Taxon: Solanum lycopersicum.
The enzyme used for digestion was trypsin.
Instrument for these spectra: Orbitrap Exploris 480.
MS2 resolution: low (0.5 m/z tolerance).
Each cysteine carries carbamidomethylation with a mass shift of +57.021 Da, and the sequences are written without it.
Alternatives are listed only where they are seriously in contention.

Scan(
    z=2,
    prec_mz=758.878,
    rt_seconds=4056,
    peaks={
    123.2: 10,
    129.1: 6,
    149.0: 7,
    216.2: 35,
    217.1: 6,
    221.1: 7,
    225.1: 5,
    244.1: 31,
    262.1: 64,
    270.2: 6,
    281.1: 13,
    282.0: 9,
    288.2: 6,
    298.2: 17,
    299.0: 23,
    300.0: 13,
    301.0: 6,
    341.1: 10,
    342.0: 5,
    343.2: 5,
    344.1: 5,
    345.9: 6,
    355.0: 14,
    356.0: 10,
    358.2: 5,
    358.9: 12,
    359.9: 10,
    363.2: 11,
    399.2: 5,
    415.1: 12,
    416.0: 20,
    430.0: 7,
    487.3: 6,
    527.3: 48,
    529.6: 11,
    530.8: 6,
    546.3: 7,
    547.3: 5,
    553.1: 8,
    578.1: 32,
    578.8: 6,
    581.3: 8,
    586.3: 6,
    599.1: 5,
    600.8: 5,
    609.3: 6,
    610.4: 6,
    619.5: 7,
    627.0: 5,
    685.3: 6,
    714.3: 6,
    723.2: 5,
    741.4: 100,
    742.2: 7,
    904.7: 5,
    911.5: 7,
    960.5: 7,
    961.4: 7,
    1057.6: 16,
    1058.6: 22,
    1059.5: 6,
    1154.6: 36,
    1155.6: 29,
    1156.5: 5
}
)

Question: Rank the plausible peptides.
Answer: {"TNM[+15.9949]PPGPFITSNPK": "99%"}

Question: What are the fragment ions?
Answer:
| m/z | ion |
|---|---|
| 129.1 | y1-H2O |
| 216.2 | b2 |
| 244.1 | y2 |
| 358.2 | y3 |
| 363.2 | b3 |
| 529.6 | y10++ |
| 546.3 | y5 |
| 578.1 | y11++ |
| 586.3 | a6 |
| 960.5 | y9 |
| 1057.6 | y10 |
| 1154.6 | y11 |
| 1155.6 | y11 M+1 |

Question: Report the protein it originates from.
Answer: Allene oxide synthase 2, chloroplastic (AOS2, Q9LLB0), residues 93 to 106.

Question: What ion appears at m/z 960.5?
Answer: m/z: 960.5 | Ion: y9 | Description: the last 9 residues (GPFITSNPK), charge 1+

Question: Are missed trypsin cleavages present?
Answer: Missed cleavages: none.

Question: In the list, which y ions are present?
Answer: y2, y3, y5, y9, y10 and y11.